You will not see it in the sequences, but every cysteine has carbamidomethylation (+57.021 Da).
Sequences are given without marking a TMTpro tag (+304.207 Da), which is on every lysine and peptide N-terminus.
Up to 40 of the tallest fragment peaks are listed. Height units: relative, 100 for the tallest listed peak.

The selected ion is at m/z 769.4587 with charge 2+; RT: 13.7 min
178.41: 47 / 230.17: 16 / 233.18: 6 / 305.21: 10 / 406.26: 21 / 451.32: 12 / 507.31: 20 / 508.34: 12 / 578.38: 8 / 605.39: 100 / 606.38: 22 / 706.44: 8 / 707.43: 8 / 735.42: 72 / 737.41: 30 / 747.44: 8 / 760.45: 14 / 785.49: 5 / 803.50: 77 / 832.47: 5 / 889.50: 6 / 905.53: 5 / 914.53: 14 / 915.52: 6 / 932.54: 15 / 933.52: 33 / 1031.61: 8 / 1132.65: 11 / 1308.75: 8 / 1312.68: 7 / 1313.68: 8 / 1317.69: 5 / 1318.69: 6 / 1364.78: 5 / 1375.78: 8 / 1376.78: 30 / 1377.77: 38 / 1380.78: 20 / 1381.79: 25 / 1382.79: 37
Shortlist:
1. TTVEPTPGK (very high)
Mods: only the fixed ones | Molecular formula: C56[13C]14H118N12[15N]4O21 | Error: +1.3 ppm | Explained intensity: 61% | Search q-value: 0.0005 | Protein: Echinoderm microtubule-associated protein-like 4 (EML4, Q9HC35) | Protein positions: 485-493 | Taxon: Homo sapiens | Neutral mass: 1536.903 Da | Order not fixed by the main ion series: none
Peak assignments: y1 451.32, y2 508.34, y3 605.39, y4 706.44, y5 803.50, y6 932.54, y7 1031.61, y8 1132.65, b1 406.26, b2 507.31, b3 606.38, b4 735.42, b5 832.47, b6 933.52, y5-H2O 785.49, y6-H2O 914.53, b6-H2O 915.52, a3 578.38, a4 707.43, a6 905.53, parent-H2O²⁺ 760.45, intact tag 305.21

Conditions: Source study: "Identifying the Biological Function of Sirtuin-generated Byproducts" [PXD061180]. The sample was sourced from Homo sapiens. The sample: strain: HCT116; material: cell lysate; extract: soluble fraction after 48-58 °C heat gradient; multiplexed treatments: water control, O-acetyl-ADP-ribose, ADP-ribose, nicotinamide, NAD, AMP (1 mM each). Protein cleavage by trypsin. Data were collected with HCD fragmentation on Orbitrap Fusion Lumos.